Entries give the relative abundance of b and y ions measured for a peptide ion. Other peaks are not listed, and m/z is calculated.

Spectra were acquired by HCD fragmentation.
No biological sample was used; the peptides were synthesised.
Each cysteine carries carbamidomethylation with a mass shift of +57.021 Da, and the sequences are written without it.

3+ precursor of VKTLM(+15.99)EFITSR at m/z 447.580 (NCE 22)
pic 175.119 / 3.0 = y1; pic 182.103 / 4.0 = y3(2+); pic 228.171 / 7.0 = b2; pic 238.645 / 8.0 = y4(2+); pic 262.151 / 9.0 = y2; pic 295.173 / 6.0 = b5(2+); pic 312.179 / 5.0 = y5(2+); pic 359.694 / 12.0 = b6(2+)
pic 363.199 / 100.0 = y3; pic 433.228 / 10.0 = b7(2+); pic 442.302 / 2.0 = b4; pic 450.218 / 6.0 = y7(2+); pic 476.283 / 80.0 = y4; pic 489.770 / 3.0 = b8(2+); pic 506.760 / 1.0 = y8(2+); pic 540.294 / 2.0 = b9(2+)
pic 557.284 / 5.0 = y9(2+); pic 589.338 / 7.0 = b5; pic 621.332 / 22.0 = y10(2+); pic 623.351 / 16.0 = y5; pic 718.380 / 25.0 = b6; pic 752.394 / 11.0 = y6; pic 865.449 / 26.0 = b7; pic 899.429 / 2.0 = y7
pic 978.533 / 2.0 = b8

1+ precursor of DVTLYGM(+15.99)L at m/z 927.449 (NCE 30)
pic 215.103 / 18.5 = b2; pic 279.137 / 47.8 = y2; pic 316.150 / 100.0 = b3; pic 336.159 / 31.5 = y3; pic 429.234 / 41.3 = b4; pic 499.222 / 45.7 = y4; pic 612.306 / 8.7 = y5; pic 649.319 / 9.8 = b6
pic 713.354 / 8.7 = y6

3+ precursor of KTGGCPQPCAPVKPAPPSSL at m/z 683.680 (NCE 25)
pic 132.102 / 19.0 = y1; pic 219.134 / 59.0 = y2; pic 301.142 / 3.0 = b6(2+); pic 365.171 / 18.0 = b7(2+); pic 403.219 / 14.0 = y4; pic 413.697 / 7.0 = b8(2+); pic 493.713 / 17.0 = b9(2+); pic 496.792 / 40.0 = y10(2+)
pic 500.271 / 63.0 = y5; pic 504.223 / 37.0 = b5; pic 529.231 / 67.0 = b10(2+); pic 532.311 / 3.0 = y11(2+); pic 577.758 / 2.0 = b11(2+); pic 627.292 / 6.0 = b12(2+); pic 660.853 / 47.0 = y13(2+); pic 668.361 / 13.0 = y7
pic 729.335 / 93.0 = b7; pic 739.866 / 6.0 = b14(2+); pic 775.384 / 100.0 = b15(2+); pic 796.456 / 11.0 = y8; pic 823.911 / 23.0 = b16(2+); pic 895.525 / 4.0 = y9; pic 915.953 / 68.0 = b18(2+); pic 959.469 / 42.0 = b19(2+)
pic 986.418 / 10.0 = b9; pic 992.578 / 84.0 = y10; pic 1057.455 / 39.0 = b10; pic 1063.615 / 17.0 = y11; pic 1253.577 / 7.0 = b12; pic 1320.698 / 10.0 = y13

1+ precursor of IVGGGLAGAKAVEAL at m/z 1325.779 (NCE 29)
pic 384.224 / 5.0 = b5; pic 497.308 / 7.0 = b6; pic 568.345 / 12.0 = b7; pic 625.367 / 11.0 = b8; pic 630.382 / 32.0 = y6; pic 696.404 / 28.0 = b9; pic 701.419 / 10.0 = y7; pic 758.441 / 30.0 = y8
pic 824.499 / 31.0 = b10; pic 829.478 / 15.0 = y9; pic 895.536 / 85.0 = b11; pic 942.562 / 5.0 = y10; pic 994.604 / 100.0 = b12; pic 999.583 / 7.0 = y11; pic 1056.605 / 6.0 = y12; pic 1113.626 / 28.0 = y13
pic 1123.647 / 67.0 = b13; pic 1194.684 / 49.0 = b14; pic 1212.695 / 11.0 = y14

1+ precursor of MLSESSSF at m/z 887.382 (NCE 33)
pic 166.086 / 18.0 = y1; pic 245.132 / 100.0 = b2; pic 253.118 / 45.0 = y2; pic 332.164 / 54.0 = b3; pic 340.150 / 18.0 = y3; pic 427.182 / 15.0 = y4; pic 461.206 / 23.0 = b4; pic 548.238 / 14.0 = b5
pic 635.271 / 10.0 = b6

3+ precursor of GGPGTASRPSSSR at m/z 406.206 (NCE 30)
pic 115.050 / 2.0 = b2; pic 212.103 / 2.0 = b3; pic 388.704 / 4.0 = y7(2+); pic 424.223 / 15.0 = y8(2+); pic 474.746 / 26.0 = y9(2+); pic 503.257 / 100.0 = y10(2+); pic 533.268 / 5.0 = y5; pic 551.784 / 17.0 = y11(2+)

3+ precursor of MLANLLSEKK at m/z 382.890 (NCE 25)
pic 147.113 / 25.0 = y1; pic 245.132 / 14.0 = b2; pic 246.145 / 4.0 = y4(2+); pic 275.208 / 26.0 = y2; pic 302.687 / 4.0 = y5(2+); pic 316.169 / 4.0 = b3; pic 359.229 / 4.0 = y6(2+); pic 404.250 / 7.0 = y3
pic 416.250 / 19.0 = y7(2+); pic 430.212 / 17.0 = b4; pic 451.769 / 66.0 = y8(2+); pic 491.282 / 100.0 = y4; pic 508.311 / 73.0 = y9(2+); pic 543.296 / 19.0 = b5; pic 604.366 / 46.0 = y5; pic 717.451 / 22.0 = y6
pic 831.493 / 27.0 = y7; pic 902.531 / 9.0 = y8

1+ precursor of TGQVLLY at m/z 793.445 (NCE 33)
pic 159.076 / 7.0 = b2; pic 182.081 / 3.0 = y1; pic 287.135 / 100.0 = b3; pic 295.165 / 8.0 = y2; pic 386.203 / 64.0 = b4; pic 499.287 / 42.0 = b5; pic 612.372 / 9.0 = b6

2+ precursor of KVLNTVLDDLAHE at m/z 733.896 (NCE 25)
pic 148.060 / 9.0 = y1; pic 228.171 / 25.0 = b2; pic 285.119 / 98.0 = y2; pic 341.255 / 18.0 = b3; pic 356.156 / 25.0 = y3; pic 455.298 / 7.0 = b4; pic 469.241 / 25.0 = y4; pic 499.779 / 1.0 = b9(2+)
pic 556.345 / 12.0 = b5; pic 563.772 / 1.0 = y10(2+); pic 584.267 / 26.0 = y5; pic 620.314 / 4.0 = y11(2+); pic 655.414 / 23.0 = b6; pic 660.370 / 100.0 = b12(2+); pic 699.294 / 22.0 = y6; pic 768.498 / 10.0 = b7
pic 812.378 / 43.0 = y7; pic 883.525 / 18.0 = b8; pic 911.447 / 24.0 = y8; pic 998.552 / 21.0 = b9; pic 1012.495 / 21.0 = y9; pic 1111.636 / 10.0 = b10; pic 1126.537 / 28.0 = y10; pic 1182.673 / 54.0 = b11
pic 1239.622 / 51.0 = y11; pic 1338.690 / 17.0 = y12

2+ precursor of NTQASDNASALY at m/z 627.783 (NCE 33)
pic 182.081 / 100.0 = y1; pic 216.098 / 16.0 = b2; pic 295.165 / 39.0 = y2; pic 344.156 / 11.0 = b3; pic 415.194 / 21.0 = b4; pic 502.226 / 6.0 = b5; pic 617.253 / 11.0 = b6; pic 731.295 / 14.0 = b7
pic 802.333 / 16.0 = b8; pic 889.365 / 6.0 = b9; pic 960.402 / 7.0 = b10

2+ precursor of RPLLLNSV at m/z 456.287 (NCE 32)
pic 118.086 / 37.0 = y1; pic 205.118 / 49.0 = y2; pic 254.161 / 12.0 = b2; pic 297.210 / 3.0 = b5(2+); pic 319.161 / 3.0 = y3; pic 354.232 / 2.0 = b6(2+); pic 367.245 / 23.0 = b3; pic 397.748 / 6.0 = b7(2+)
pic 480.329 / 98.0 = b4; pic 593.413 / 95.0 = b5; pic 707.456 / 100.0 = b6; pic 794.488 / 28.0 = b7